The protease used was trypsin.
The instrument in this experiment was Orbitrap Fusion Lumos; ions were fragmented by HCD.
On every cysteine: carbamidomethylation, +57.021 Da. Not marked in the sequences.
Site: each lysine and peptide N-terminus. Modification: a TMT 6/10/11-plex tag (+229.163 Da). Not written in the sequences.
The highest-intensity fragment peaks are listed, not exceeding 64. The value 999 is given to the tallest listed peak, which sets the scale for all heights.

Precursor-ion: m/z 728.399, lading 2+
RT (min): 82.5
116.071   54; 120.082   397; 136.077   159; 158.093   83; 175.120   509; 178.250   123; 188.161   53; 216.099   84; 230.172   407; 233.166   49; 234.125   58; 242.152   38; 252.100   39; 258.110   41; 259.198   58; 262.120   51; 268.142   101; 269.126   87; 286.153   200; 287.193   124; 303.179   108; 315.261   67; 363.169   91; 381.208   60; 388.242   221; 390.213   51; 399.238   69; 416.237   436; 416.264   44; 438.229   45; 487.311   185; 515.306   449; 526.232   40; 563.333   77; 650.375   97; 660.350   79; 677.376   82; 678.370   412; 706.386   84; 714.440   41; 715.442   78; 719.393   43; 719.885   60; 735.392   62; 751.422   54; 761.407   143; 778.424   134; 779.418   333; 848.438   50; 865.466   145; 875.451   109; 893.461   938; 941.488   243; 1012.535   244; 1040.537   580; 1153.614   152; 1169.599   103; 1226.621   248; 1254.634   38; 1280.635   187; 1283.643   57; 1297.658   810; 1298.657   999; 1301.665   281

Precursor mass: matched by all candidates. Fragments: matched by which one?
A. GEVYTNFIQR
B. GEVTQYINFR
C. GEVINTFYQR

The peptide is GEVYTNFIQR (A). Matched b and y ions: 16 for A, 7 for B and 9 for C.

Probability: 0.99
Annotated peaks:
ion	m/z
immonium F	120.08
immonium Y	136.08
y1-NH3+	158.09
y1+	175.12
TN internal	216.10
whole tag	230.17
NF-CO internal	234.13
IQ internal	242.15
a1+	259.20
NF internal	262.12
y2-NH3+	286.15
b1+	287.19
y2+	303.18
TNF internal	363.17
a2+	388.24
y3-NH3+	399.24
b2+	416.24
y3+	416.26
a3+	487.31
b3+	515.31
YTNF internal	526.23
y4+	563.33
a4+	650.38
y5+	677.38
b4+	678.37
prec-H2O++	719.39
prec-NH3++	719.89
a5+	751.42
b5-H2O+	761.41
y6+	778.42
b5+	779.42
a6+	865.47
b6-H2O+	875.45
b6+	893.46
y7+	941.49
a7+	1012.54
b7+	1040.54
b8+	1153.61
y9+	1169.60